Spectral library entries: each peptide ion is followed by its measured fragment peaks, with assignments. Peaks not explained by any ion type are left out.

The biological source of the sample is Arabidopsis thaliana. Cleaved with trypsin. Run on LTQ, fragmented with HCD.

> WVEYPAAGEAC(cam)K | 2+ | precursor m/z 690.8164
129.102 12 y1-18
130.086 4 y1-17
133.043 6 Imm-C(cam)
136.075 10 Imm-Y
147.113 13 y1
159.091 33 Imm-W
169.096 3 int PA
201.122 3 int VE-28
229.117 6 int VE
240.134 6 int PAA
258.160 100 a2
265.117 4 int EY-28
286.154 47 b2
293.112 3 int EY
297.154 3 int PAAG
307.143 9 y2
378.179 12 y3
402.190 9 y8^2+
415.197 31 b3
426.198 6 int PAAGE
497.237 6 int PAAGEA
507.223 3 y4
564.245 13 y5
635.281 14 y6
706.317 7 y7
785.359 4 y8-18
803.370 83 y8
966.434 20 y9
1077.470 8 y10-18
1095.475 31 y10
1194.544 7 y11
Match confidence: 0.99

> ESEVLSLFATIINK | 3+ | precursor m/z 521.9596
102.055 9 a1
120.081 100 Imm-F
129.102 10 y1-18
130.086 3 y1-17
147.113 8 y1
173.092 3 int AT
173.129 10 int LS-28
183.112 4 int LS-18
187.144 7 int TI-28
191.118 8 int FA-28
199.071 7 b2-18
201.123 11 int LS
215.140 8 int TI
217.081 4 b2
219.112 5 int FA
228.134 3 int IN
229.117 4 int EV
244.128 6 y2-17
261.156 30 y2
286.176 5 y5-17^2+
316.150 4 int SEV
320.160 4 int FAT
328.113 11 b3-18
346.125 7 b3
374.239 25 y3
394.736 3 y7-18^2+
427.182 13 b4-18
445.190 5 b4
487.319 13 y4
540.267 3 b5-18
558.277 4 b5
588.372 24 y5
627.297 12 b6-18
641.403 6 y6-18
645.309 4 b6
659.408 27 y6
740.380 3 b7-18
788.471 5 y7-18
806.475 14 y7
Match confidence: 0.99